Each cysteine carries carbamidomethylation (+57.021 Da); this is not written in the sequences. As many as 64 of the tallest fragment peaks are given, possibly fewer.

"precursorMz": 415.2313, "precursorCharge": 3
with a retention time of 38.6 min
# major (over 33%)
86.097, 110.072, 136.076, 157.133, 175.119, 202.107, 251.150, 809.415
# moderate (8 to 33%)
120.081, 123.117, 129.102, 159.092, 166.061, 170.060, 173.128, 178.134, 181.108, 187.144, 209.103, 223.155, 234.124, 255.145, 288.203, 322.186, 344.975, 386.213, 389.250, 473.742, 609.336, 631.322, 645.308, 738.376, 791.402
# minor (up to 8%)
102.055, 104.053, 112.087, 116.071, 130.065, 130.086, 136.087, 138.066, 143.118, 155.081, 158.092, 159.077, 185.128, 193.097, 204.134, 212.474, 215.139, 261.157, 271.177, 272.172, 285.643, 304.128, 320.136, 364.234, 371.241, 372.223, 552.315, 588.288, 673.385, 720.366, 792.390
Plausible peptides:
- ALLHAEGYTIR, secure, 99%
Elemental formula: C56H90N16O16 | Monoisotopic mass: 1242.6721 Da | Error: -0.0 ppm | Matched intensity: 67% | Bonds covered: 9 of 10 | Measured neutral mass: 1242.672 Da | Order taken from the database: A1-L2
Fragment assignments:
immonium L/I	86.097
immonium E	102.055
immonium H	110.072
immonium R-17	112.087
immonium Y	136.076
a2	157.133
y1-17	158.092
y1	175.119
internal HA-28	181.108
b2	185.128
internal TI-28	187.144
internal HA	209.103
internal TI	215.139
internal LH-28	223.155
internal LH	251.150
y2-17	271.177
y2	288.203
internal LHA	322.186
internal LLH	364.234
y3-18	371.241
y3-17	372.223
y3	389.250
y8(2+)	473.742
y4	552.315
y5	609.336
y6-18	720.366
y6	738.376
y7-18	791.402
y7-17	792.390
y7	809.415

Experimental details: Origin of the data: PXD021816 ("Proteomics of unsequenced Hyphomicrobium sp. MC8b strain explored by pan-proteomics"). Origin (species): Hyphomicrobium sp. MC8b. Conditions of this sample: strain: MC8b; material: cells; medium: mineral minimal medium; time: exponential phase; genome: PRJEB40967. Digested with trypsin. The peptides were measured on Q Exactive HF.